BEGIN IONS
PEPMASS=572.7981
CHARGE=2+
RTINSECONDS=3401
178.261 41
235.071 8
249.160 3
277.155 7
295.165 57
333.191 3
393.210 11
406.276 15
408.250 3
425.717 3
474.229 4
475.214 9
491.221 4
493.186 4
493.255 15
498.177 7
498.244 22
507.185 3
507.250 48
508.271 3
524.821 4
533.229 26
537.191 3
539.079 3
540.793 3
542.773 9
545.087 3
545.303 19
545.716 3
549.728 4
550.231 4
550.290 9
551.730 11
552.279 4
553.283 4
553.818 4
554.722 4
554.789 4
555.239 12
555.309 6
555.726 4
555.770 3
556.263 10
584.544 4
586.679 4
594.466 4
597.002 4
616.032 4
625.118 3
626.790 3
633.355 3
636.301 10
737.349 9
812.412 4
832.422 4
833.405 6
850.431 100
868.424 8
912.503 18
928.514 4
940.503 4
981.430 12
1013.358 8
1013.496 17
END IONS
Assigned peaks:
y2	295.165
y3	408.250
y7	928.514
b5	636.301
b6	737.349
b7	850.431
b7^2+	425.717
b8	1013.496
b8^2+	507.250
y2-H2O	277.155
b7-H2O	832.422
b7-NH3	833.405
b8-H2O^2+	498.244
Ranking:
  SEKQYTIYI [high]
Mods: none
Molecular formula: C53H81N11O17
Theoretical neutral mass: 1143.5812 Da
Matched intensity: 44%
Cleavages seen: 5 of 8
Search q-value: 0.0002
Neutral mass: 1143.582 Da
Order not shown by the fragments: S1-E2, K3-Y5

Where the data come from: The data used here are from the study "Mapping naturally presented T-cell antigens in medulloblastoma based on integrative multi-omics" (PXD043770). The biological source of the sample is Homo sapiens. Recorded for this sample: material: brain tumor tissue; clinical group: medulloblastoma; extract: HLA class I immunoprecipitation (W6/32). Note that the peptides were measured with no protease digestion. Setup: Orbitrap Fusion Lumos, CID.